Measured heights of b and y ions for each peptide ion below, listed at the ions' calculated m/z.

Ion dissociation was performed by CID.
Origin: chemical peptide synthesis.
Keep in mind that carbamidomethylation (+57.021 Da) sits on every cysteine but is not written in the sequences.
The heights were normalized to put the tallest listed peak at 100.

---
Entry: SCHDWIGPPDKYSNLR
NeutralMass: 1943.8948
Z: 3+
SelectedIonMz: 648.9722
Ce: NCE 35
Mz: [849.4233, 630.3408, 573.7988, 780.4363, 545.2880, 723.3804, 799.3192, 992.5160, 500.1558, 856.3406, 686.2351, 385.1289, 1146.5902, 248.0699, 477.2003, 496.7616, 525.7267, 583.2402, 489.2780, 1089.5687, 1165.4731, 326.6743, 390.7218, 652.3413, 772.3354, 829.3568, 885.8989, 895.4632, 1050.4462, 343.6212, 400.1632]
rel_int: [100, 63, 58, 51, 29, 28, 14, 12, 11, 11, 8, 6, 6, 5, 5, 5, 5, 5, 4, 4, 3, 2, 2, 2, 2, 2, 2, 2, 2, 1, 1]
ion: ["y14++", "y11++", "y10++", "y6", "y9++", "y12++", "b6", "y8", "b4", "b7", "b5", "b3", "y10", "b2", "b8++", "y8++", "b9++", "b10++", "y4", "y9", "b10", "y5++", "y6++", "y5", "b13++", "b14++", "b15++", "y7", "b9", "b5++", "b6++"]

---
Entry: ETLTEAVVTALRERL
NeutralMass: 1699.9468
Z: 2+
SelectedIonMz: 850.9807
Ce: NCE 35
Mz: [785.4334, 786.4594, 735.9355, 1413.7584, 679.3936, 686.4308, 757.4679, 288.2030, 528.8298, 628.8697, 957.5840, 645.3090, 707.3828, 1056.6523, 1256.7321, 1284.7158, 744.3774, 1127.6896, 417.2456, 479.2956, 573.3467, 574.2719, 858.5156, 1128.6146, 1357.7798, 344.1816, 429.7614, 445.2293, 642.8615, 843.4458, 1015.5306, 944.4935]
rel_int: [100, 54, 14, 13, 7, 7, 7, 6, 6, 6, 6, 5, 5, 5, 5, 5, 4, 4, 3, 3, 3, 3, 3, 3, 3, 2, 2, 2, 2, 2, 2, 1]
ion: ["b14++", "y14++", "y13++", "b13", "y12++", "y5", "y6", "y2", "y9++", "y11++", "y8", "b6", "b13++", "y9", "y11", "b12", "b7", "y10", "y3", "y8++", "y4", "b5", "y7", "b11", "y12", "b3", "y7++", "b4", "b12++", "b8", "b10", "b9"]

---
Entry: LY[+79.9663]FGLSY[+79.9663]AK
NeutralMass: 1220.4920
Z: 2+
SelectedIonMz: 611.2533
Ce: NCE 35
Mz: [865.3856, 357.1210, 718.3171, 548.2116, 504.1894, 674.2949, 461.1796, 561.2109, 661.2957, 1108.4152, 554.7112, 1075.3938, 359.6622, 433.1964, 761.3270, 1004.3566, 218.1499, 331.1515]
rel_int: [100, 54, 33, 31, 19, 12, 9, 9, 9, 9, 6, 5, 3, 2, 2, 2, 1, 1]
ion: ["y7", "b2", "y6", "y4", "b3", "b5", "y3", "b4", "y5", "y8", "y8++", "b8", "y6++", "y7++", "b6", "b7", "y2", "y5++"]

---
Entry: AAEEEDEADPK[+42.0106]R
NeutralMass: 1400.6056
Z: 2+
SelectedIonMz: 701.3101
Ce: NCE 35
Mz: [442.2773, 1001.4534, 557.3042, 960.3429, 401.1667, 628.3413, 845.3159, 872.4108, 774.2788, 630.2729, 757.3839, 645.2362, 1227.5012, 530.2093, 665.7915, 1130.4960, 614.2542, 501.2303, 272.1241, 345.2245, 565.7516]
rel_int: [100, 80, 62, 61, 42, 40, 40, 27, 22, 19, 16, 13, 12, 11, 9, 8, 7, 4, 2, 2, 2]
ion: ["y3", "y8", "y4", "b9", "b4", "y5", "b8", "y7", "b7", "y10++", "y6", "b6", "b11", "b5", "y11++", "y9", "b11++", "y8++", "b3", "y2", "y9++"]

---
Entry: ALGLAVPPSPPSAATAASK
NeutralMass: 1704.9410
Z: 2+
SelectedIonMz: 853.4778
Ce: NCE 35
Mz: [1181.6161, 525.3395, 591.3117, 426.2711, 900.4785, 806.4771, 640.8459, 1084.5634, 1280.6844, 622.3923, 761.4172]
rel_int: [100, 34, 14, 7, 6, 5, 3, 3, 2, 1, 1]
ion: ["y13", "b6", "y13++", "b5", "y10", "b9", "y14++", "y12", "y14", "b7", "y17++"]

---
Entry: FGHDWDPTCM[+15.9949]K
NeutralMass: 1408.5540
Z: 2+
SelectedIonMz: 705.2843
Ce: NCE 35
Mz: [652.2793, 758.2892, 603.2393, 953.3856, 1068.4125, 457.1830, 643.2623, 767.3062, 632.2315, 342.1561, 294.1482, 478.6985, 555.2265, 1116.4204, 454.1789, 956.3897, 558.7138, 1263.4558]
rel_int: [100, 87, 73, 21, 18, 16, 16, 15, 9, 8, 5, 5, 5, 4, 3, 3, 2, 2]
ion: ["y5", "b6", "y9++", "y7", "y8", "b4", "b5", "y6", "b10++", "b3", "y2", "b8++", "y4", "b9", "y3", "b8", "b9++", "b10"]